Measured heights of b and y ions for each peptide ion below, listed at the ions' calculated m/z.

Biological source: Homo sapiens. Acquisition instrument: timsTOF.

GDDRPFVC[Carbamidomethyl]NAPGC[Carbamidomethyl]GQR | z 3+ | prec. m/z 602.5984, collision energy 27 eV
(337.66,15) y6^2+
(373.17,9) y7^2+
(394.19,13) b7^2+
(444.18,9) b4
(474.21,16) b8^2+
(520.23,8) y4
(531.23,12) b9^2+
(566.75,22) b10^2+
(577.25,22) y5
(674.30,100) y6
(681.81,13) y12^2+
(688.30,9) b6
(723.80,10) b13^2+
(745.34,15) y7
(787.37,9) b7
(859.38,6) y8
(947.40,6) b8
(1019.41,5) y9
(1061.45,15) b9
(1132.48,11) b10

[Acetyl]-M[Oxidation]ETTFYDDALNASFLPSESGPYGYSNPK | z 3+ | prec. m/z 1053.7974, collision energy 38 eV
(319.10,20) b2
(358.21,33) y3
(420.14,55) b3
(445.24,40) y4
(463.22,40) y8^2+
(491.74,47) y9^2+
(521.19,40) b4
(608.30,33) y5
(665.33,38) y6
(668.26,67) b5
(691.81,100) y13^2+
(748.36,25) y14^2+
(821.89,41) y15^2+
(828.39,31) y7
(831.32,31) b6
(865.41,27) y16^2+
(900.93,29) y17^2+
(925.44,42) y8
(946.35,33) b7
(957.95,23) y18^2+
(982.46,21) y9
(1014.49,31) y19^2+
(1050.01,19) y20^2+
(1061.38,23) b8
(1069.49,22) y10
(1107.52,27) y21^2+
(1132.41,4) b9
(1165.03,28) y22^2+
(1198.54,18) y11
(1245.50,27) b10
(1246.57,15) y23^2+
(1285.57,18) y12
(1320.10,19) y24^2+
(1359.54,21) b11
(1370.62,19) y25^2+
(1382.62,68) y13
(1421.15,23) y26^2+
(1430.58,31) b12
(1485.67,25) y27^2+
(1495.71,24) y14
(1642.77,20) y15
(1664.68,8) b14

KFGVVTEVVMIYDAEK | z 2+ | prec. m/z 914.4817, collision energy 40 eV
(432.26,92) b4
(462.22,50) y4
(531.33,100) b5
(625.28,66) y5
(632.38,68) b6
(738.37,59) y6
(761.42,98) b7
(869.41,34) y7
(959.56,55) b9
(968.48,67) y8
(1067.54,71) y9
(1196.59,35) y10
(1203.68,24) b11
(1297.63,77) y11
(1366.74,27) b12
(1396.70,50) y12
(1481.77,13) b13
(1495.77,21) y13
(1699.86,8) y15